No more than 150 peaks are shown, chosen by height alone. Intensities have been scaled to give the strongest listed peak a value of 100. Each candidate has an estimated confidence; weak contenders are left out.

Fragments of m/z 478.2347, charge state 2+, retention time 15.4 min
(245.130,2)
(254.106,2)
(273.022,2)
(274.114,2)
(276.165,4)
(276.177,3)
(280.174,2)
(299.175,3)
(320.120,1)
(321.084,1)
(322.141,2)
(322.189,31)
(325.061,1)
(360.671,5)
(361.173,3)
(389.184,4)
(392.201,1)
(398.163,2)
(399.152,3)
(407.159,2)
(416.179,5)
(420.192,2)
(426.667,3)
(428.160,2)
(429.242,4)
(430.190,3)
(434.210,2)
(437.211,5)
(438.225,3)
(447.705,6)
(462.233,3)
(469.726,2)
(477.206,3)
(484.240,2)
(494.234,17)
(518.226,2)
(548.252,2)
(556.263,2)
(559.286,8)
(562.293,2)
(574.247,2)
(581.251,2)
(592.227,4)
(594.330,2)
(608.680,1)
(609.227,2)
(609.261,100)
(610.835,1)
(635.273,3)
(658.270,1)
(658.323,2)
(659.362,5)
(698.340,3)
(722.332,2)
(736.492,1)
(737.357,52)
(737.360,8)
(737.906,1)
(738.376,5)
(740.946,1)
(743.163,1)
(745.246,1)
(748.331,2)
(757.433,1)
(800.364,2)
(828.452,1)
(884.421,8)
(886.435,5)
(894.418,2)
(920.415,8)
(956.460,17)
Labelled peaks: y5 = 609.261, y6 = 737.357, y2 = 322.189, y4 = 494.234, y7 = 884.421, internal-KDGD = 416.179, y6-NH3++ = 360.671, y3 = 437.211, y5-NH3 = 592.227, b4 = 462.233, y6-NH3++ isotope = 361.173, y3-NH3 = 420.192, p-NH3++ = 469.726, internal-GDF = 320.120
Candidate: AFKDGDFR
Est. probability: 0.99
Other contenders: none
Modified residues: none | Chemical formula: C43H62N12O13 | Error: -1.1 ppm | Protein match: 3-methyl-2-oxobutanoate dehydrogenase (2-methylpropanoyl-transferring) (SAMN05444388_11422, A0A1M5UK17) | Protein's organism: Flavobacterium johnsoniae | Residues whose order the peaks leave open: F7-R8

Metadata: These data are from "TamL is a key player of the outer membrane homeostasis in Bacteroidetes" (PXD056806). Sample: Flavobacterium johnsoniae. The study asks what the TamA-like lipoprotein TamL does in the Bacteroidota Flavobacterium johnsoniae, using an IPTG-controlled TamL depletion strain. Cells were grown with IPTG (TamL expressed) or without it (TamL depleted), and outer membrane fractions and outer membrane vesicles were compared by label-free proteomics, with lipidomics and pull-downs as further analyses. Protein digestion was performed with trypsin. Instrument = timsTOF Pro.